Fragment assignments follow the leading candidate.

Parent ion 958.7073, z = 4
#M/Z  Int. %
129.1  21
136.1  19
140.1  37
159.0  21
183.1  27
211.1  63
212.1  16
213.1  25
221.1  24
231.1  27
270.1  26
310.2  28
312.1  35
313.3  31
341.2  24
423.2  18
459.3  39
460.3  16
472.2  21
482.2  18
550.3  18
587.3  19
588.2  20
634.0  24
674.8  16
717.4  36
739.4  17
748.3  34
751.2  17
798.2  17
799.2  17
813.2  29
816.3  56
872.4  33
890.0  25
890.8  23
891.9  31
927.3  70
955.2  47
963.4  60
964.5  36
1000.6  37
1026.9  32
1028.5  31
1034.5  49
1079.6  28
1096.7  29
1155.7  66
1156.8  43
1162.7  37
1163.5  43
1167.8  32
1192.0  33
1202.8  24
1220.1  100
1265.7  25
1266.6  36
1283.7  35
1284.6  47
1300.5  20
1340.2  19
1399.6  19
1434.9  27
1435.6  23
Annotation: y4 459.3 | y5 +E 588.2 | y6 +E 717.4 | y7 +V 816.3 | y8 +F 963.4 | y8^2 482.2 | y9 +A 1034.5 | y10 +E 1163.5 | y18^2 1028.5 | y22^2 1283.7 | y30^3 1192.0 | b6 748.3 | b7^2 +P 423.2 | b8^2 +P 472.2 | b11 +PLN 1266.6 | b11^2 634.0 | b18^2 1026.9 | b20^2 +EE 1155.7 | b21^2 +Q(+0.98) 1220.1 | b22^2 +E 1284.6 | b24^2 +TE 1399.6 | b25^2 +A 1434.9 | y1-H2O 129.1 | a3 231.1 | Y immonium 136.1 | W immonium 159.0 | y4 13C 460.3 | y8 13C 964.5
Best match: NGSFWRPPPLNPYLHGMSEEQ(+0.98)ETEAFVEEPSKK - 85%
Calculated mass: 3830.7886 Da
Bond coverage: 17 of 32
From protein: U2 snRNP-associated SURP motif-containing protein (U2surp, Q6NV83)
Location: 499-531
Species: Mus musculus
Order not shown by the fragments: N1-S3, F4-R6, P9-N11, P12-H15, G16-S18, P30-K33

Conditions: The sample comes from Mus musculus. Conditions of this sample: strain: Swiss; material: brain synaptic membrane fraction; time: postnatal day 15; extract: co-immunoprecipitation, on-bead tryptic digest. Proteins were subjected to digestion with trypsin. Setup: Orbitrap Fusion, HCD. Fragment m/z values are accurate only to about 0.5.